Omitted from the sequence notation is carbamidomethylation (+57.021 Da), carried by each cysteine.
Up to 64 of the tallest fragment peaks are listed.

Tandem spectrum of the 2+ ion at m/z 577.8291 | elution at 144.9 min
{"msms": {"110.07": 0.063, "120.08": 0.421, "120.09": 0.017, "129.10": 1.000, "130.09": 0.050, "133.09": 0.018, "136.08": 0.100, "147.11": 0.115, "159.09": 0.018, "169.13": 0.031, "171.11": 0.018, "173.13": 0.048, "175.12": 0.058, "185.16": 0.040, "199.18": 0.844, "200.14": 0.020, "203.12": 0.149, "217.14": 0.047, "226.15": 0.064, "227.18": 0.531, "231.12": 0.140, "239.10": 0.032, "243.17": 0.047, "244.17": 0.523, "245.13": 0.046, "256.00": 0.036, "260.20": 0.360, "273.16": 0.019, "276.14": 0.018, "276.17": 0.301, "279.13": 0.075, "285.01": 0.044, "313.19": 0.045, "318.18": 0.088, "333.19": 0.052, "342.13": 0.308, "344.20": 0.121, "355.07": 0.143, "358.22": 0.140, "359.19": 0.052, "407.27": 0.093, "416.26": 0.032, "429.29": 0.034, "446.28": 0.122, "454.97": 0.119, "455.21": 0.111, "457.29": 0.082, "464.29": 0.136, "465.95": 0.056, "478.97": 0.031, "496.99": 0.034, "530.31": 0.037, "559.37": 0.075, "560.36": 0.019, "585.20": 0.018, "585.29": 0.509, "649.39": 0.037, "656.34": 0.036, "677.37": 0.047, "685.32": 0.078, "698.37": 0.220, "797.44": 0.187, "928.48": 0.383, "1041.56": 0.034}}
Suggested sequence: IIMVLPEDPK
Confidence in the match: 99%
Mass error: +1.7 ppm
Cleavages seen: 8 of 9
Observed mass: 1153.644 Da
Fragment ions: 147.11 [y1+], 244.17 [y2+], 359.19 [y3+], 585.29 [y5+], 698.37 [y6+], 797.44 [y7+], 928.48 [y8+], 1041.56 [y9+], 227.18 [b2+], 358.22 [b3+], 457.29 [b4+], 129.10 [y1-H2O+], 130.09 [y1-NH3+], 226.15 [y2-H2O+], 199.18 [a2+], 429.29 [a4+], 203.12 [int(MV-CO)], 217.14 [int(IM-CO)], 231.12 [int(MV)], 245.13 [int(IM)], 342.13 [int(PED)], 344.20 [int(IMV)], 455.21 [int(LPED)]

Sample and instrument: Organism(s): Homo sapiens. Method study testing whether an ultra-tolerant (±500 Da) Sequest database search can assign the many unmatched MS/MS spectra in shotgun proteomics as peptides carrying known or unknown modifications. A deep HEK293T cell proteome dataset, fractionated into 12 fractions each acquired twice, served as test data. Sample conditions: strain: HEK293T; material: cells; method: Q Exactive, data-dependent MS/MS. Enzyme: trypsin. How were the ions fragmented? By HCD.